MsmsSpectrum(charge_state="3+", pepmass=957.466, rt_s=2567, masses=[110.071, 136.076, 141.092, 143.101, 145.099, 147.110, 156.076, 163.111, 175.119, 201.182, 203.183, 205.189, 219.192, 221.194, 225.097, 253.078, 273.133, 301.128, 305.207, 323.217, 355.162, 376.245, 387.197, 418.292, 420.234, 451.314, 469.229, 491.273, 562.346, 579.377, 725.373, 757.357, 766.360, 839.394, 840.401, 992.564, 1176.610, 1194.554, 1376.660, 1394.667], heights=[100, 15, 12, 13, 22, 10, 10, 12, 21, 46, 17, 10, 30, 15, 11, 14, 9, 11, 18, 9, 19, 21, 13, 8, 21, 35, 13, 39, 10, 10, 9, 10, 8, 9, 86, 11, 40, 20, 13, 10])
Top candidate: [iTRAQ8plex]-ADSFDPAADLSHYS[Dehydrated]DGGEAVQK[iTRAQ8plex]
Reliability: 60%
Could also be: [iTRAQ8plex]-ADSFDPAADLSHYSD[Dehydrated]GGEAVQK[iTRAQ8plex] (30%)
The fragments leave the site open.
Observed mass: 2869.376 Da
Assigned peaks for the leading candidate: {"110.071": "immonium H", "136.076": "immonium Y", "225.097": "SH internal", "273.133": "HY-CO internal", "301.128": "HY internal", "355.162": "DPAA internal", "376.245": "b1", "451.314": "y1", "491.273": "b2", "562.346": "y2-NH3", "579.377": "y2", "725.373": "b4", "757.357": "b12-H2O^2+", "766.360": "b12^2+", "840.401": "b5", "992.564": "y7", "1176.610": "y9", "1194.554": "b9", "1376.660": "b11-H2O", "1394.667": "b11"}

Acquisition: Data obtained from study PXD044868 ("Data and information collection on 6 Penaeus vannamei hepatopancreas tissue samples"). Taxon: Penaeus vannamei. Conditions of this sample: material: hepatopancreas; treatment: white spot syndrome virus infection; time: 12 h post infection. Enzyme: trypsin. Spectra were acquired on Q Exactive HF.